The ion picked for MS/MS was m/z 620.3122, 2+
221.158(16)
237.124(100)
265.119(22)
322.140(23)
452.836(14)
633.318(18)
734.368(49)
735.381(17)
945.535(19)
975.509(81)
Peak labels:
237.124 a(2)
265.119 b(2)
322.140 b(3)
633.318 y(6)
734.368 y(7)
975.509 y(10)
Candidate peptides:
  TYGAITATGQEK [0.90]
Elemental formula: C53H86N14O20 | Monoisotopic mass: 1238.6143 Da | Bonds covered: 4 of 11 | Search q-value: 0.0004 | From protein: Acetylornithine aminotransferase (argD, A0A4P9C4Y5) | Species: Eubacterium maltosivorans | Measured neutral mass: 1238.610 Da

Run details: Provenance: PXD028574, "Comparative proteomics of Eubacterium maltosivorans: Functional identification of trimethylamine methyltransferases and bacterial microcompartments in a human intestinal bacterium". Biological source: Eubacterium maltosivorans. Recorded for this sample: material: cells; medium: basal medium with 2.5 g/L peptone and 2.5 g/L yeast extract; time: late exponential phase. Digest: trypsin. Instrument and fragmentation method: Orbitrap Exploris 480, HCD.